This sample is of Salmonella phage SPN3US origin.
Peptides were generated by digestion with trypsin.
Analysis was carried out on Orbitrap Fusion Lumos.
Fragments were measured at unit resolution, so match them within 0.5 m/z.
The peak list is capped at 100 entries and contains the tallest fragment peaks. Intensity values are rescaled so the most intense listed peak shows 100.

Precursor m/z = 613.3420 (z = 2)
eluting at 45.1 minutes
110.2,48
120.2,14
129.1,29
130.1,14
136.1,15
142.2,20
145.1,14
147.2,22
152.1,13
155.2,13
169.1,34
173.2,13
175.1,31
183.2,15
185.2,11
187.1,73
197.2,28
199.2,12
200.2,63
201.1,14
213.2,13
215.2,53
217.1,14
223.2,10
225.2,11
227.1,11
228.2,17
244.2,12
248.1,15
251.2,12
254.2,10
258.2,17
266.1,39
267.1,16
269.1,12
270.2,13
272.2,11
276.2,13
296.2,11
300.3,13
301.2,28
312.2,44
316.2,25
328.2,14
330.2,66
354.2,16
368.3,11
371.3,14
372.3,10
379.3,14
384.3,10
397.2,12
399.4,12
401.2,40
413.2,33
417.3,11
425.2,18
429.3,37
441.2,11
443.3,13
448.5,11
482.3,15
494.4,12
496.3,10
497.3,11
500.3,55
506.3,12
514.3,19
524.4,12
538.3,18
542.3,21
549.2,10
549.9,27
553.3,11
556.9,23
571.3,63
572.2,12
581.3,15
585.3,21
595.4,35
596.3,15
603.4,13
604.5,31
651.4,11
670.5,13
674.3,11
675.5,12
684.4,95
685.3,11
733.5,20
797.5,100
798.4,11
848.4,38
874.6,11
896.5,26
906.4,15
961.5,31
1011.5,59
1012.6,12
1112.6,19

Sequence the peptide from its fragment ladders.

The neutral mass calculated from the precursor m/z 613.3420 and charge 2+ is 1224.669 Da.

With water plus a proton (19.018) as the starting point, the y ladder from the C-terminus reads:
y1 147.2: +128.2 = K/Q
y2 276.2: +129.0 = E
y3 413.2: +137.0 = H
y4 500.3: +87.1 = S
y5 571.3: +71.0 = A
y6 684.4: +113.1 = L/I
y7 797.5: +113.1 = L/I
y8 896.5: +99.0 = V
y9 1011.5: +115.0 = D
y10 1112.6: +101.1 = T
Final y -> MH+: 113.1 = L/I

b ladder from the N-terminus, baseline proton = 1.007:
b2 215.2: +214.2 = tentatively D + V, or L/I + T, order unknown
b3 330.2: +115.0 = D
b4 429.3: +99.1 = V
b5 542.3: +113.0 = L/I

The peptide matched here is LTDVLLASHEK; its mass is calculated as 1224.671 Da. The mass differences alone cannot distinguish L from I or K from Q.

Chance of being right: 0.99
Interpreted peaks:
imm. H	110.2
y1-H2O	129.1
y1	147.2
a2	187.1
b2-H2O	197.2
b2	215.2
y2-H2O	258.2
y2	276.2
b3-H2O	312.2
b3	330.2
y7^2	399.4
a4	401.2
y3	413.2
b4	429.3
y4-H2O	482.3
y4	500.3
y9^2	506.3
b5-H2O	524.4
b5	542.3
y5-H2O	553.3
y10^2	556.9
y5	571.3
y5 isotope	572.2
precursor-H2O^2	604.5
y6	684.4
y6 isotope	685.3
y7	797.5
y7 isotope	798.4
y8	896.5
y9	1011.5
y9 isotope	1012.6
y10	1112.6